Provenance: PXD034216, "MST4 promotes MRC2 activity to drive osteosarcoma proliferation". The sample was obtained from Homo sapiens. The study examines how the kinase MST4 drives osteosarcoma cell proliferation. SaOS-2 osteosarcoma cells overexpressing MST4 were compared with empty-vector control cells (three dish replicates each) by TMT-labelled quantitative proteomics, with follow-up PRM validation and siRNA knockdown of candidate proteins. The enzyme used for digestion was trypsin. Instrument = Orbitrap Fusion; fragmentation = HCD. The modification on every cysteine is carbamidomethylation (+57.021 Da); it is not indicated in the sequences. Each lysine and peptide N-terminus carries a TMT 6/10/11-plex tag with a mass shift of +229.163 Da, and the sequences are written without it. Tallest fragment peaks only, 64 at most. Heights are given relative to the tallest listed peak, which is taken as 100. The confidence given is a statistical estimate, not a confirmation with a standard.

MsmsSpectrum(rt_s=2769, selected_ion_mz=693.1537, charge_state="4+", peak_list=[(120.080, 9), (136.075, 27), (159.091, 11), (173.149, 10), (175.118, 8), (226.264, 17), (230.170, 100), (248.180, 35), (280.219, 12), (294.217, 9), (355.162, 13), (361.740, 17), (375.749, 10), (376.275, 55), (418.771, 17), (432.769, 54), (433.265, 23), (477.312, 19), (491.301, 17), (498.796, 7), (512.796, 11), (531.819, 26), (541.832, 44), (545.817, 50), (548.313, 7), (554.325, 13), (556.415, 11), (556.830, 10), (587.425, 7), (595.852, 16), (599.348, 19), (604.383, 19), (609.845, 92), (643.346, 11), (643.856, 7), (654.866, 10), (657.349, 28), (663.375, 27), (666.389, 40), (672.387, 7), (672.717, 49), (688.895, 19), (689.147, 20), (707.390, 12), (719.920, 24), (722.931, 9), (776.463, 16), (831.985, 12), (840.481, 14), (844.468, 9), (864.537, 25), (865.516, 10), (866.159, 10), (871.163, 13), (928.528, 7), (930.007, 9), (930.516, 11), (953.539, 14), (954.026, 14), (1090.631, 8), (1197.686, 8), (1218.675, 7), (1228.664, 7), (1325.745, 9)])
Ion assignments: 230.170 = tag ion | 609.845 = b6²⁺ | 376.275 = y1 | 432.769 = b3²⁺ | 545.817 = b5²⁺ | 541.832 = y5²⁺ | 666.389 = b7²⁺ | 663.375 = y7²⁺ | 136.075 = imm(Y) | 864.537 = b3 | 719.920 = y8²⁺ | 689.147 = parent-NH3⁴⁺ M+1 | 688.895 = parent-NH3⁴⁺ | 477.312 = y4²⁺ | 599.348 = y6²⁺ | 776.463 = y9²⁺ | 953.539 = y12²⁺ | 840.481 = y10²⁺ | 355.162 = int(PEQ) | 707.390 = int(EGYK) | 831.985 = y10-NH3²⁺ | 654.866 = y7-NH3²⁺ | 375.749 = b2²⁺ | 722.931 = b8²⁺ | 1325.745 = y7 | 844.468 = b10²⁺ | 294.217 = b1²⁺ | 1197.686 = y6 | 1090.631 = b5 | 1218.675 = b6 | 587.425 = b1
What it could be:
* KYNPEQLLQDEGYKK, 99%
Calculated mass: 2768.5884 Da
Error: -1.0 ppm
Intensity explained: 62%
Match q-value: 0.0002
Organism: Homo sapiens
Stretches of unproven order: P4-E5, G12-K14